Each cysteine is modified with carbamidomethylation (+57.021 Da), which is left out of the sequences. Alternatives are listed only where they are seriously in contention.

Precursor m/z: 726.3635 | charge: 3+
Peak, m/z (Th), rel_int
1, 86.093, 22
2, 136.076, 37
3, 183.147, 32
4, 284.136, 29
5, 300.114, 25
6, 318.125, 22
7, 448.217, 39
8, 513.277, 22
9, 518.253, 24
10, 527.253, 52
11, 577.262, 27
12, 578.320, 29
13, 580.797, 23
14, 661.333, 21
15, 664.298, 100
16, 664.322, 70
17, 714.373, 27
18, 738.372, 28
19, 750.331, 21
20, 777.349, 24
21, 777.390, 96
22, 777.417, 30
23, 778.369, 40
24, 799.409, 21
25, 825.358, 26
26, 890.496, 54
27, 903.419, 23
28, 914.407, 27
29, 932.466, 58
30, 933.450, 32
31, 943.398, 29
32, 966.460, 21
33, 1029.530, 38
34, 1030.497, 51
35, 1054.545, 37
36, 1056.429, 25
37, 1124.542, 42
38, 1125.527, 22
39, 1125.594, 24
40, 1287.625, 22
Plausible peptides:
1. SPDVQPISASAAYILSEICR	very likely, 90%
Formula: C94H153N25O32S; Cleavages seen: 7 of 19; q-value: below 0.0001; Taxon: Homo sapiens; Observed mass: 2176.069 Da; Order not fixed by the main ion series: S1-D3, V4-Q5, P6-A12, E17-R20
Marked peaks: 664.30 (y5); 777.39 (y6); 527.25 (b5); 1124.54 (b12); 136.08 (imm. Y); 577.26 (y4); 300.11 (b3); 86.09 (imm. L/I); 318.13 (y2-NH3); 1287.63 (b13)

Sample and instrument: Organism: Homo sapiens. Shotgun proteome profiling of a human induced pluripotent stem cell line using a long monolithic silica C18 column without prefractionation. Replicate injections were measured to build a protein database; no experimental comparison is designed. Experimental condition: material: induced pluripotent stem cells; strain: 32R1-P32. The digesting enzyme was trypsin. The instrument in this experiment was TripleTOF 5600.